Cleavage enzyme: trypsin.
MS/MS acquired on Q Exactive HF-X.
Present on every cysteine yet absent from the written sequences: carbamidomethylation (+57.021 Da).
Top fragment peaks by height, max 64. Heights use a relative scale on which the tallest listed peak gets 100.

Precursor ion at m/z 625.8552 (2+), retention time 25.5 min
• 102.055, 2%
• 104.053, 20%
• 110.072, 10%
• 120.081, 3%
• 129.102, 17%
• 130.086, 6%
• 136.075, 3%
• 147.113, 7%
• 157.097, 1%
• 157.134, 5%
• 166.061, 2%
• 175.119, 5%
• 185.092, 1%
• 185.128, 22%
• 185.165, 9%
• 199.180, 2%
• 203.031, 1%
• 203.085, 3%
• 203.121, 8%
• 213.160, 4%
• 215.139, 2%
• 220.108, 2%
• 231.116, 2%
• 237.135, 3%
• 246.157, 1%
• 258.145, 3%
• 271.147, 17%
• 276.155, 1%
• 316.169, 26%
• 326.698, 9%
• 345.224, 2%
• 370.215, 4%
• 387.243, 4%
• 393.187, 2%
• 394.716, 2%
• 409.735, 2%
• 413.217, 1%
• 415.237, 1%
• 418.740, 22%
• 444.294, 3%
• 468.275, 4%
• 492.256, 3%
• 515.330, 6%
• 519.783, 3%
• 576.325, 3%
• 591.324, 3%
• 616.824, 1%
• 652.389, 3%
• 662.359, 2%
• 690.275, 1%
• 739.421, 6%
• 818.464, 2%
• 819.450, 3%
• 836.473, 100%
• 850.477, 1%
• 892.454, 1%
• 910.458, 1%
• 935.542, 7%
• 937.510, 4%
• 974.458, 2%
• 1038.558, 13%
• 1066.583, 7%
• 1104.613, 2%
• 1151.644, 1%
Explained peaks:
ion	m/z
y8	836.473
b3	316.169
b2	185.128
y8²⁺	418.740
M immonium	104.053
H immonium	110.072
y6²⁺	326.698
internal MV-CO	203.121
y9	935.542
y10	1066.583
y7	739.421
y5	515.330
a2	157.134
y1	175.119
a4	387.243
y9²⁺	468.275
y7²⁺	370.215
y6	652.389
internal PSHAV	492.256
y4	444.294
y8-NH3	819.450
internal PSHAVV	591.324
internal AM	203.085
y8-H2O²⁺	409.735
internal PSHA	393.187
y8-H2O	818.464
internal MV	231.116
y3	345.224
b4	415.237
y2	246.157
internal PS-CO	157.097
internal PS	185.092
Best match: LAMVPSHAVVAR [99%]
Formula: C55H95N17O14S; Calculated mass: 1249.6965 Da; Share of listed intensity explained: 70%; Bond coverage: 10 of 11; Observed mass: 1249.696 Da; Peptide ends: one end was not made by the enzyme; Residues the ladder does not order: L1-A2